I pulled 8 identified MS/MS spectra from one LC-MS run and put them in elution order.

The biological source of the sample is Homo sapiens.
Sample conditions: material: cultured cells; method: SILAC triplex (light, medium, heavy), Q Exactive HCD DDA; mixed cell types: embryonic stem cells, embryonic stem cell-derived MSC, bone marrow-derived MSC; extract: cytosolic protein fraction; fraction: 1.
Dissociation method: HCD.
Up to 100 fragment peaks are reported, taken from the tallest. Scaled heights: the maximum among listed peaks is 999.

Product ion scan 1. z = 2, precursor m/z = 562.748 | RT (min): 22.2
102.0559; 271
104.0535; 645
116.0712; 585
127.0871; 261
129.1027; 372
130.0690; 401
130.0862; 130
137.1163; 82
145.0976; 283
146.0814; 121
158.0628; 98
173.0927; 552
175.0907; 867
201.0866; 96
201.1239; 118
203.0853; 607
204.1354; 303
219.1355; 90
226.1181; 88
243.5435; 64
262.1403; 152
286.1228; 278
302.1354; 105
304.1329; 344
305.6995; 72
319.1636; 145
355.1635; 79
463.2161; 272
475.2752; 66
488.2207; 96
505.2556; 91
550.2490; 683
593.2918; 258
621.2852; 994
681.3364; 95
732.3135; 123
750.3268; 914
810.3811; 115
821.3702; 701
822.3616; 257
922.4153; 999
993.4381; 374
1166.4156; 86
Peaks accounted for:
102.0559: immonium E
104.0535: immonium M
129.1027: y1-H2O
130.0862: y1-NH3
145.0976: int(AT-CO)
173.0927: int(AT)
175.0907: a2
201.0866: int(AE)
203.0853: b2
204.1354: y2
286.1228: b3-H2O
302.1354: y3-NH3
304.1329: b3
319.1636: y3
463.2161: y5
488.2207: y11-H2O^2
550.2490: y6
621.2852: y7
732.3135: y8-H2O
750.3268: y8
821.3702: y9
922.4153: y10
Top hit: MATAEASGSDGK
Conf.: 99%
Lower-ranked matches: none close
Modified residues: none | Matched intensity: 73% | Bond coverage: 8 of 11 | Organism: Homo sapiens

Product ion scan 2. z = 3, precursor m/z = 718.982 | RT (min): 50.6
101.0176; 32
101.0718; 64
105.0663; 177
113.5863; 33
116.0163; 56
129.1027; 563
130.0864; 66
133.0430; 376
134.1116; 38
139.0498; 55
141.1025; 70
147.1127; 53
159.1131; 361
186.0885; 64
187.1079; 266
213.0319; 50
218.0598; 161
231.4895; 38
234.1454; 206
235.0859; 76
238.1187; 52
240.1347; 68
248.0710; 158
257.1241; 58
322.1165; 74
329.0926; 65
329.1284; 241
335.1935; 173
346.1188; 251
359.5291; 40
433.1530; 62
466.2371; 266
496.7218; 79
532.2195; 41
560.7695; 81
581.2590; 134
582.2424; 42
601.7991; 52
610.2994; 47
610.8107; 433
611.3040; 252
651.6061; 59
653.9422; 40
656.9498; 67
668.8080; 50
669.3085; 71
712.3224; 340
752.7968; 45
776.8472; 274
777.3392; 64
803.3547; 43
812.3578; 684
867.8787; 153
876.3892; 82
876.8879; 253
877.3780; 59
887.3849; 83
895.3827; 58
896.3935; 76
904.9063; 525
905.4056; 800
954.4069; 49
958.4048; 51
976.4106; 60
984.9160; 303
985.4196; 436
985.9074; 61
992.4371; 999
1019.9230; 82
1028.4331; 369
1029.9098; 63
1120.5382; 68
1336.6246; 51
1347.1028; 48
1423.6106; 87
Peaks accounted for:
101.0718: immonium Q
129.1027: y1-H2O
130.0864: y1-NH3
133.0430: immonium C(cam)
147.1127: y1
159.1131: a2
186.0885: int(GQ)
187.1079: b2
218.0598: int(C(cam)G)
234.1454: y2
248.0710: int(SC(cam))
257.1241: int(GQA)
329.1284: b3-H2O
335.1935: y3
346.1188: int(C(cam)GQ)
433.1530: int(SC(cam)GQ)
466.2371: y4
496.7218: y9^2
532.2195: b5
560.7695: y10^2
581.2590: y5
656.9498: y18^3
668.8080: y12^2
669.3085: y12^2 isotope
712.3224: y13^2
776.8472: y14^2
803.3547: y15-H2O^2
812.3578: y15^2
867.8787: y16-NH3^2
876.3892: y16^2
877.3780: y8-H2O
895.3827: y8
896.3935: y17-NH3^2
904.9063: y17^2
905.4056: y17^2 isotope
976.4106: y18-NH3^2
984.9160: y18^2
985.4196: y18^2 isotope
992.4371: y9
1019.9230: y19-NH3^2
1028.4331: y19^2
1120.5382: y10
Top hit: VSC(cam)GQAESSEKPNAEDMTSK
Conf.: 99%
Lower-ranked matches: none close
Modified residues: carbamidomethylation on C3 | Matched intensity: 78% | Bond coverage: 16 of 19 | Organism: Homo sapiens

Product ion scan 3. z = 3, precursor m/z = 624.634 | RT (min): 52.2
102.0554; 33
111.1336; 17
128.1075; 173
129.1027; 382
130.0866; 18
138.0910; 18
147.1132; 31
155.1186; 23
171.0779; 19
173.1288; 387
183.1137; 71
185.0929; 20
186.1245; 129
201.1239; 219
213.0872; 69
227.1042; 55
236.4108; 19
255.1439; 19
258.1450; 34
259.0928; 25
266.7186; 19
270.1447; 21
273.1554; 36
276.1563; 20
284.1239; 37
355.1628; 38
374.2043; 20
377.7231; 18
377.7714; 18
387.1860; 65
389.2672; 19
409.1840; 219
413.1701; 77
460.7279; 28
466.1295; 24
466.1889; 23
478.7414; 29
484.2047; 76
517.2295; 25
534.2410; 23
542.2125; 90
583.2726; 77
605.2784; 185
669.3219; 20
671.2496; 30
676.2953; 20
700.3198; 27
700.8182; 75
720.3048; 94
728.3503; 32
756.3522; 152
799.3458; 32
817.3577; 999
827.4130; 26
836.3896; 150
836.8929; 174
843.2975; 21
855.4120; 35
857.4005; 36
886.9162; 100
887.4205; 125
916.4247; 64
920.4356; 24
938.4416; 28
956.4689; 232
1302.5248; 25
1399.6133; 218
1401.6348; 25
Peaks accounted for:
102.0554: immonium E
129.1027: y1-H2O
130.0866: y1-NH3
147.1132: y1
173.1288: a2
183.1137: b2-H2O
185.0929: int(PD-CO)
186.1245: int(GK)
201.1239: b2
213.0872: int(PD)
227.1042: int(PE)
255.1439: int(SGK-H2O)
258.1450: y2-H2O
259.0928: int(EE)
270.1447: b3-H2O
273.1554: int(SGK)
276.1563: y2
284.1239: int(PDA)
355.1628: int(PEQ)
374.2043: int(TSGK)
387.1860: y3-H2O
409.1840: y7^2
413.1701: int(PDAE)
478.7414: b9^2
484.2047: int(PEQE)
534.2410: y4
542.2125: int(PDAEE)
583.2726: int(PEQEV)
605.2784: y5
671.2496: int(PDAEEE)
700.3198: y12^2
720.3048: y6
799.3458: y7-H2O
817.3577: y7
836.3896: y15^2
836.8929: y15^2 isotope
886.9162: y16^2
887.4205: y16^2 isotope
916.4247: y8
956.4689: b9
1399.6133: y12
Top hit: VTSGKPEQEVPDAEEEK
Conf.: 99%
Lower-ranked matches: none close
Modified residues: none | Matched intensity: 83% | Bond coverage: 10 of 16 | Organism: Homo sapiens

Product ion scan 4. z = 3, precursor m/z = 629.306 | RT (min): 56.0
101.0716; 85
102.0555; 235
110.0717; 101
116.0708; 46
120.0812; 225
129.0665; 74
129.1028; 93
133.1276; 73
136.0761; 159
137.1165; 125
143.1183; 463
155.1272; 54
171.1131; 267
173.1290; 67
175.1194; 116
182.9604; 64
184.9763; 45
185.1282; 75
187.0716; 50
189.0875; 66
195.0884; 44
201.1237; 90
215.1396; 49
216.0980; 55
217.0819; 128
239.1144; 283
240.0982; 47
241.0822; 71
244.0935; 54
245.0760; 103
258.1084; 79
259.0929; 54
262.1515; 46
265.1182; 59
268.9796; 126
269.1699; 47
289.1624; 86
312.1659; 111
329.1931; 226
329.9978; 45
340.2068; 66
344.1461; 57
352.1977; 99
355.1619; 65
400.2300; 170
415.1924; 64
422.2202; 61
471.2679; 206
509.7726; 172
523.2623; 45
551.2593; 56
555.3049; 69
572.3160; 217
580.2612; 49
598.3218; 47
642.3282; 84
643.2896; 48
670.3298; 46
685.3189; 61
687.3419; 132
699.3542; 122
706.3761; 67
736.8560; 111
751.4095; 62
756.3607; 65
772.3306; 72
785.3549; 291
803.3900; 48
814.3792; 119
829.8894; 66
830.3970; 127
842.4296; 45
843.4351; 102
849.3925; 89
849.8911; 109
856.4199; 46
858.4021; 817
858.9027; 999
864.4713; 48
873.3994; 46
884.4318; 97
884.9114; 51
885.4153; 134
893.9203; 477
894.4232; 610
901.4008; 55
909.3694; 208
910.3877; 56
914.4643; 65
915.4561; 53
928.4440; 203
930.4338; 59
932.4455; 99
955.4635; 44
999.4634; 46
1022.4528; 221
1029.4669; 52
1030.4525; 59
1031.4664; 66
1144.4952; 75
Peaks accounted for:
102.0555: immonium E
143.1183: a2
171.1131: b2
175.1194: y1
216.0980: int(TGG)
244.0935: int(GGE)
312.1659: y3-NH3
329.1931: y3
400.2300: y4
471.2679: y5
572.3160: y6
687.3419: y7
736.8560: y15^2
829.8894: y17^2
830.3970: y17^2 isotope
849.3925: y18-H2O^2
849.8911: y18-NH3^2
858.4021: y18^2
858.9027: y18^2 isotope
873.3994: y9
884.9114: y19-H2O^2
893.9203: y19^2
894.4232: y19^2 isotope
930.4338: y10
1031.4664: y11
Top hit: VAGGEIRGDTGGEDTAAPGR
Conf.: 99%
Lower-ranked matches: none close
Modified residues: none | Matched intensity: 48% | Bond coverage: 13 of 19 | Organism: Homo sapiens

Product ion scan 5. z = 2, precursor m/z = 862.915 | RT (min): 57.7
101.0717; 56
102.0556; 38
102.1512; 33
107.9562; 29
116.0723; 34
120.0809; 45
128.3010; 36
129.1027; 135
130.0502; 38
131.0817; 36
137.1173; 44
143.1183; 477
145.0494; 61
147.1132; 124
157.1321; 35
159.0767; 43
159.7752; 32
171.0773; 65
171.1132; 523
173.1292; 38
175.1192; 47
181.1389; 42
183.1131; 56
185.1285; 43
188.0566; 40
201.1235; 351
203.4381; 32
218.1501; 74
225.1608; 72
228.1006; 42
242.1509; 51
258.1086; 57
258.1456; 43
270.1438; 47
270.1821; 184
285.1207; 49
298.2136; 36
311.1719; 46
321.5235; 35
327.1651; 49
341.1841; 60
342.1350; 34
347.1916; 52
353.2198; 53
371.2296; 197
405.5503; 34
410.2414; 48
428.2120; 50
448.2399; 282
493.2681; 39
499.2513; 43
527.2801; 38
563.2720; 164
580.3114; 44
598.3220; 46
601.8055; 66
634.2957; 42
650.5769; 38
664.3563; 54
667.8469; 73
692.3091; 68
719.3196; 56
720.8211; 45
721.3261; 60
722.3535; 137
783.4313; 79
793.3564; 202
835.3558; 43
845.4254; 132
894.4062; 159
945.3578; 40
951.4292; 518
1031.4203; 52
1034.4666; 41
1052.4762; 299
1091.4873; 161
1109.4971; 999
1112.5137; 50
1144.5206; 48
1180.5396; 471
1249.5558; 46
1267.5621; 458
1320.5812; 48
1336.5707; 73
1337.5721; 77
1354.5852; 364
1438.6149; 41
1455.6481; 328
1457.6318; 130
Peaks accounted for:
102.0556: immonium E
129.1027: y1-H2O
131.0817: int(SA-CO)
143.1183: a2
147.1132: y1
159.0767: int(SA)
171.1132: b2
201.1235: y2-NH3
218.1501: y2
270.1821: b3
347.1916: y3
353.2198: b4-H2O
371.2296: b4
448.2399: y4
527.2801: b6-H2O
563.2720: y5
598.3220: b7-H2O
692.3091: y6
719.3196: y15-H2O^2
793.3564: y7
894.4062: y8
951.4292: y9
1034.4666: y10-H2O
1052.4762: y10
1091.4873: y11-H2O
1109.4971: y11
1180.5396: y12
1249.5558: y13-H2O
1267.5621: y13
1337.5721: y14-NH3
1438.6149: y15-NH3
1455.6481: y15
Top hit: GIVTSSAGTGTTEDTEAK
Conf.: 99%
Lower-ranked matches: none close
Modified residues: none | Matched intensity: 67% | Bond coverage: 16 of 17 | Organism: Homo sapiens

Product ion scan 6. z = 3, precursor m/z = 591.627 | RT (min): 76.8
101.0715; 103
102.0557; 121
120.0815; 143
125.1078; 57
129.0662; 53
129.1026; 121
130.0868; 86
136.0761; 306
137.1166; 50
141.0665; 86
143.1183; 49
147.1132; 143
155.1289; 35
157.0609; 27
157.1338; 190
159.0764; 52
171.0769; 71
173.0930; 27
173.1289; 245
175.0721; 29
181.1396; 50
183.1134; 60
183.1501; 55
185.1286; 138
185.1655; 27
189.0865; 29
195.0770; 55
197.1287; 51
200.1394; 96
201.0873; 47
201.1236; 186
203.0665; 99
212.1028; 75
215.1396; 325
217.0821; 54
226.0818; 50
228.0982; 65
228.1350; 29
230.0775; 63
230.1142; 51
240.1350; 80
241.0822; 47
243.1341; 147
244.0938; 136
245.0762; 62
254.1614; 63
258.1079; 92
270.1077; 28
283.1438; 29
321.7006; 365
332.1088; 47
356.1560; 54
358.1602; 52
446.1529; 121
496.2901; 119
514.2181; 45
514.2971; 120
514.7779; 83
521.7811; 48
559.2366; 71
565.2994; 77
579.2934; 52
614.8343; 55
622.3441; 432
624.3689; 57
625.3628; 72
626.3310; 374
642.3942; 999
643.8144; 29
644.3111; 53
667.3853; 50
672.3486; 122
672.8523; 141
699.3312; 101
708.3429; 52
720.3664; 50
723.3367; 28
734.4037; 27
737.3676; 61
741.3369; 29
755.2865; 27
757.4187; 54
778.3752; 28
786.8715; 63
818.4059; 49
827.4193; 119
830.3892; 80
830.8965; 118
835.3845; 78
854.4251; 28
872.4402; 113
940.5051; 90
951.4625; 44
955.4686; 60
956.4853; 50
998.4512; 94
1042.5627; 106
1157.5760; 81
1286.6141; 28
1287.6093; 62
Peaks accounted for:
101.0715: immonium Q
102.0557: immonium E
129.1026: y1-H2O
130.0868: y1-NH3
147.1132: y1
173.1289: a2
183.1134: b2-H2O
201.1236: b2
240.1350: b3-H2O
321.7006: y5^2
496.2901: int(PRLE)
521.7811: y9^2
579.2934: y10^2
625.3628: y5-NH3
642.3942: y5
643.8144: y11^2
699.3312: y12-NH3^2
757.4187: y6
778.3752: y14-NH3^2
786.8715: y14^2
830.3892: y15^2
830.8965: y15^2 isotope
854.4251: y7-H2O
872.4402: y7
998.4512: b10-H2O
1042.5627: y9
1157.5760: y10
1286.6141: y11
Top hit: LSGTQEDGLDDPRLEK
Conf.: 99%
Lower-ranked matches: none close
Modified residues: none | Matched intensity: 39% | Bond coverage: 9 of 15 | Organism: Homo sapiens

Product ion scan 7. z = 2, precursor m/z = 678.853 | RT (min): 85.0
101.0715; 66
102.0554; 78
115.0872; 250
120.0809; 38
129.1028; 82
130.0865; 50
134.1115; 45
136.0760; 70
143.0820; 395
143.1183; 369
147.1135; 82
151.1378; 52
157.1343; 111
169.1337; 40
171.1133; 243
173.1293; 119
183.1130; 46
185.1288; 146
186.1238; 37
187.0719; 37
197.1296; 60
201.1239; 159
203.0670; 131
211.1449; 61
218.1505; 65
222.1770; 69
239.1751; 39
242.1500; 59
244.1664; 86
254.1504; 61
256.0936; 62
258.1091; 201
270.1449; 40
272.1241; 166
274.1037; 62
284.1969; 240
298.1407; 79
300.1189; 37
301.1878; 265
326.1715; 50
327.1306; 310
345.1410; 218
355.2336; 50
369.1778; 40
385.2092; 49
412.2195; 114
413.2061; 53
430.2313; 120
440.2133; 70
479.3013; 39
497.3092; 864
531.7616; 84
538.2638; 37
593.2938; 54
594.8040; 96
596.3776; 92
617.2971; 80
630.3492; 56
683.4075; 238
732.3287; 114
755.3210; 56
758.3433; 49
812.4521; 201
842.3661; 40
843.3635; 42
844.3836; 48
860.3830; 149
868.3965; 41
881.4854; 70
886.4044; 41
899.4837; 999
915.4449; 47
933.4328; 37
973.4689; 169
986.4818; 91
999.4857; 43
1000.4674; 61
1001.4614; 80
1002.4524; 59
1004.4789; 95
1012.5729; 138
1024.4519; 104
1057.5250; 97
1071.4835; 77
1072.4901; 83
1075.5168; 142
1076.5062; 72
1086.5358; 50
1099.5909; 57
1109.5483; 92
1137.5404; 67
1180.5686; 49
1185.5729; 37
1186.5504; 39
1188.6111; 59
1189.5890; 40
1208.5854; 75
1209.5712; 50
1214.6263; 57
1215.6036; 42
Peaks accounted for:
102.0554: immonium E
115.0872: a2
129.1028: y1-H2O
130.0865: y1-NH3
143.0820: b2
147.1135: y1
169.1337: int(VP-CO)
173.1293: int(SI-CO)
183.1130: int(SI-H2O)
187.0719: int(AD)
197.1296: int(VP)
201.1239: int(SI)
203.0670: int(DS)
244.1664: y2
254.1504: int(PVG)
256.0936: int(ADS-H2O)
258.1091: b3
274.1037: int(ADS)
301.1878: y3
327.1306: b4-H2O
345.1410: b4
413.2061: int(ESVP)
440.2133: b5-H2O
497.3092: y5
596.3776: y6
683.4075: y7
812.4521: y8
899.4837: y9
1012.5729: y10
1099.5909: y11
1214.6263: y12
Top hit: AADSISESVPVGPK
Conf.: 99%
Lower-ranked matches: none close
Modified residues: none | Matched intensity: 51% | Bond coverage: 11 of 13 | Organism: Homo sapiens

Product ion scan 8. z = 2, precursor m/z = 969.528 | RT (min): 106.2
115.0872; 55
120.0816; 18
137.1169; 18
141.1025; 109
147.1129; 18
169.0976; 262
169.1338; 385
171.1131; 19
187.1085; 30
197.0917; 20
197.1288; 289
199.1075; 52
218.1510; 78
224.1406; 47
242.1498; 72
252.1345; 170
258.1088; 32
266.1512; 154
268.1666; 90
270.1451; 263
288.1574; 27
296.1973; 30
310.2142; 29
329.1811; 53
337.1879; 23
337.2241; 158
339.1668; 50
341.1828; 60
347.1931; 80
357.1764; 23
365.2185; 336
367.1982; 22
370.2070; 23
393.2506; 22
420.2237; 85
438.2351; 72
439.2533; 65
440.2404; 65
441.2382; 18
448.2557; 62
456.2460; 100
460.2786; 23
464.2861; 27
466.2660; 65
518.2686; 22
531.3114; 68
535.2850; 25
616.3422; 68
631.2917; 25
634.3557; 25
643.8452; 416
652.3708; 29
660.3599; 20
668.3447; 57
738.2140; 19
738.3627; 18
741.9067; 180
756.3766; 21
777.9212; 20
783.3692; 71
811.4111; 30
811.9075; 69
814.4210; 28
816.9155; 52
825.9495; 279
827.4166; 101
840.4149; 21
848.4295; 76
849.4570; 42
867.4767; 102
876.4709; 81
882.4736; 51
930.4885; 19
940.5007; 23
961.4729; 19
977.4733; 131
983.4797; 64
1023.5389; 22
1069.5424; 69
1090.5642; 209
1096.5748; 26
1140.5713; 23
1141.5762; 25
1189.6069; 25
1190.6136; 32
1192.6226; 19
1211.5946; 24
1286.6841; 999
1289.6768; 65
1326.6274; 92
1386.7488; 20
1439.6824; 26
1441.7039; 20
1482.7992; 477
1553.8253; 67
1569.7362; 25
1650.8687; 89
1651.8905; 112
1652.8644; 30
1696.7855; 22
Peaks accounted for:
147.1129: y1
169.0976: b2-H2O
169.1338: int(PV-CO)
171.1131: int(TP-CO)
187.1085: b2
197.1288: int(PV)
199.1075: int(TP)
218.1510: y2
266.1512: int(PAP)
268.1666: int(APV)
270.1451: b3-H2O
288.1574: b3
296.1973: int(VPV)
310.2142: int(PVI)
329.1811: y3-H2O
347.1931: y3
357.1764: int(STPA)
365.2185: int(PAPV)
367.1982: b4-H2O
393.2506: int(PVPV)
438.2351: b5-H2O
439.2533: int(PVIE)
456.2460: b5
460.2786: y4
531.3114: y5
535.2850: b6-H2O
634.3557: b7-H2O
643.8452: y12^2
652.3708: b7
660.3599: y6
741.9067: y14^2
825.9495: y16^2
848.4295: y8
867.4767: y17-H2O^2
876.4709: y17^2
977.4733: y9
1090.5642: y10
1286.6841: y12
1482.7992: y14
1553.8253: y15
1650.8687: y16
Top hit: VSTPAPVPVIESTEAIEAK
Conf.: 99%
Lower-ranked matches: none close
Modified residues: none | Matched intensity: 68% | Bond coverage: 14 of 18 | Organism: Homo sapiens